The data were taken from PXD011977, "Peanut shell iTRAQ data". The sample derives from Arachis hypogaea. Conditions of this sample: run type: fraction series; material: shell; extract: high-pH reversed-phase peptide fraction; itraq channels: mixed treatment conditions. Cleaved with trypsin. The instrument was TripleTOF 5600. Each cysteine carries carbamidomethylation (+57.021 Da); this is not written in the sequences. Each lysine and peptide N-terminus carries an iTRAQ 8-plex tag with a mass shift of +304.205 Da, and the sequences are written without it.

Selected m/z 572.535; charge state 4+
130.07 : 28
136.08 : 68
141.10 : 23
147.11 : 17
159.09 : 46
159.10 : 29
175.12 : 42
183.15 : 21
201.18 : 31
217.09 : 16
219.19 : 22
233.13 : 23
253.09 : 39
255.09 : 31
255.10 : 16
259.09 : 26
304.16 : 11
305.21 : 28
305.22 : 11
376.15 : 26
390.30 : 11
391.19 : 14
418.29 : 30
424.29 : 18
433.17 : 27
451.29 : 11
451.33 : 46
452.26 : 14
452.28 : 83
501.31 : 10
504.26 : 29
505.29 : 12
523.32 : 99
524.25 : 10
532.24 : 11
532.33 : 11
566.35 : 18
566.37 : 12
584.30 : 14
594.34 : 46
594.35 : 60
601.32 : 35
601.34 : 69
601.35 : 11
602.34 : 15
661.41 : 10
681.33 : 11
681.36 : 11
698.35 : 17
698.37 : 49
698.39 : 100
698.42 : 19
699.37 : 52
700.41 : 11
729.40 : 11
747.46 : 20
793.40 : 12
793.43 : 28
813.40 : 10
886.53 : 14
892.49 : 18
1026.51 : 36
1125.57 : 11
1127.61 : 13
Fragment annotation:
m/z 304.16: y2 +ER
m/z 391.19: y3 +S
m/z 698.39: y6 +PPL
m/z 813.40: y7 +D
m/z 452.28: b1 +F
m/z 523.32: b2 +A
m/z 594.35: b3 +A
m/z 1026.51: b7
m/z 1125.57: b8 +V
m/z 584.30: y5-NH3
m/z 681.36: y6-NH3
m/z 424.29: a1
m/z 566.37: a3
m/z 376.15: int. PYD
m/z 433.17: int. PYDG
m/z 532.24: int. PYDGV
m/z 136.08: immonium Y
m/z 159.09: immonium W
ID: FAAPYDGVYWDPPLSER 0.99
Modified residues: only the fixed ones
Theoretical neutral mass: 2286.1264 Da
Backbone bonds with an ion: 9 of 16
Measured neutral mass: 2286.111 Da
Order not fixed by the main ion series: P4-G7, Y9-W10, P12-L14, E16-R17